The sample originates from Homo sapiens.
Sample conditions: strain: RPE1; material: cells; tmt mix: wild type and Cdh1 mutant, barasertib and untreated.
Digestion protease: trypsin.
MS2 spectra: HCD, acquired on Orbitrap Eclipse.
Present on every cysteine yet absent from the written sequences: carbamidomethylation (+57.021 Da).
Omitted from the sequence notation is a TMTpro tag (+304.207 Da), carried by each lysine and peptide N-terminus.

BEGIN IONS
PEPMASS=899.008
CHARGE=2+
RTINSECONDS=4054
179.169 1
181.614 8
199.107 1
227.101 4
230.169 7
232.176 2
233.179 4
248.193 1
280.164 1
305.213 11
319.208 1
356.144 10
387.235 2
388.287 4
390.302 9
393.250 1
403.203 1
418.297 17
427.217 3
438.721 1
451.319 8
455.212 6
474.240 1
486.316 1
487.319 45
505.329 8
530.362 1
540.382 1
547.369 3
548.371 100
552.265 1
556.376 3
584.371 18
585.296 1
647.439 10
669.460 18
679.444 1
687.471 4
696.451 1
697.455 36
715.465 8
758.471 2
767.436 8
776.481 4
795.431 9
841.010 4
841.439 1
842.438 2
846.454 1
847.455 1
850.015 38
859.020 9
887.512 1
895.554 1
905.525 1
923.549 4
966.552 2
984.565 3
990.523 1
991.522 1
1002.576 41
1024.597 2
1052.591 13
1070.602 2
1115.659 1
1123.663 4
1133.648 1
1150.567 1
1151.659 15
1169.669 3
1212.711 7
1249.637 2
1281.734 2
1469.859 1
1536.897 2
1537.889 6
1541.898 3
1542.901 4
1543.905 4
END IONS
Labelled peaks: 199.11 int(PE-CO), 227.10 int(PE), 305.21 intact tag, 356.14 int(PEE), 390.30 a1, 418.30 b1, 451.32 y1, 455.21 int(PEEV), 487.32 b2-H3PO4, 530.36 y2-H2O, 548.37 y2, 552.27 int(PEEVP), 584.37 b3-H3PO4, 585.30 b2, 647.44 y3, 697.46 b4-H3PO4, 758.47 y4-H2O, 767.44 a4, 776.48 y4, 795.43 b4, 850.02 precursor-H3PO4^2, 887.51 y5-H2O, 905.53 y5, 923.55 b6-H3PO4, 984.57 y6-H2O, 1002.58 y6, 1052.59 b7-H3PO4, 1115.66 y7, 1150.57 b7, 1151.66 b8-H3PO4, 1212.71 y8, 1249.64 b8, 1281.73 y9-H3PO4
Interpretation: LS(ph)PIPEEVPK [firm]
Modifications: phosphorylation on S2 | Chemical formula: C67[13C]14H136N13[15N]4O25P | Explained intensity: 75% | Bonds covered: 9 of 9 | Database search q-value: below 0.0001 | Species: Homo sapiens | Precursor neutral mass: 1796.001 Da | Residues the ladder does not order: none